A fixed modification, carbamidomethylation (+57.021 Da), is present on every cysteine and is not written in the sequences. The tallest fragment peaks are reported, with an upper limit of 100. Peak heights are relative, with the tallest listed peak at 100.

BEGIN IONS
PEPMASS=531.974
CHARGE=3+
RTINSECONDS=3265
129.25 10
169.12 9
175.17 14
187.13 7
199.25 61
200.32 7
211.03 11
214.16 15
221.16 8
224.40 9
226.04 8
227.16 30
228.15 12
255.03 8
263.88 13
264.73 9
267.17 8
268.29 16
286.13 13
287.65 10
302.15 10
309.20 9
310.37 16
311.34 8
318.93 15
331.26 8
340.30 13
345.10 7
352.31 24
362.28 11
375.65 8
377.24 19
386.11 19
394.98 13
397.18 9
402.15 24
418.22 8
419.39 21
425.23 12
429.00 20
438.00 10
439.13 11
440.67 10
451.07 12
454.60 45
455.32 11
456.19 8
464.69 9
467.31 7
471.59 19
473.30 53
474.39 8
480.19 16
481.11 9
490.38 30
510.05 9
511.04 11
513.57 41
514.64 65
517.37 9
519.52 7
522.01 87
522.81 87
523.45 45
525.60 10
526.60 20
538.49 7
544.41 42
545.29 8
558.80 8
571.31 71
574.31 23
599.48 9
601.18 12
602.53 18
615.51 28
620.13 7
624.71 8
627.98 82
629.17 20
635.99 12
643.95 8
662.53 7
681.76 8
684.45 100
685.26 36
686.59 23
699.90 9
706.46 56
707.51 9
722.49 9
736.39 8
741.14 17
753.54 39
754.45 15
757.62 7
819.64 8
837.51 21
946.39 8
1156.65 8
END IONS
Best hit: LLLLVNAPADGGERR (very high)
Formula: C69H120N22O21; Explained intensity: 29%; Bonds covered: 11 of 14; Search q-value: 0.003; Source protein: Phytoene desaturase (Mchl_2953, B7KQM8); Residues: 376-390; Protein's organism: Methylorubrum extorquens; Order not shown by the fragments: A7-A9, G12-E13
Assigned peaks: 175.17 is y1; 199.25 is a2; 227.16 is b2; 310.37 is y9(3+); 331.26 is y2; 340.30 is b3; 345.10 is y6(2+); 464.69 is y9(2+); 511.04 is b10(2+); 517.37 is y4; 522.01 is y10(2+); 571.31 is y11(2+); 574.31 is y5; 627.98 is y12(2+); 684.45 is y13(2+); 741.14 is y14(2+)

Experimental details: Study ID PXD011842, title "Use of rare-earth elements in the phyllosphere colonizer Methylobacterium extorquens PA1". The sample material stems from Methylorubrum extorquens PA1. The sample: strain: PA1; material: bacterial cells; setting: in planta (Arabidopsis thaliana phyllosphere). Digested with trypsin. Fragmentation was carried out by HCD, with Orbitrap Fusion as the instrument. Fragment tolerance: 0.5 m/z.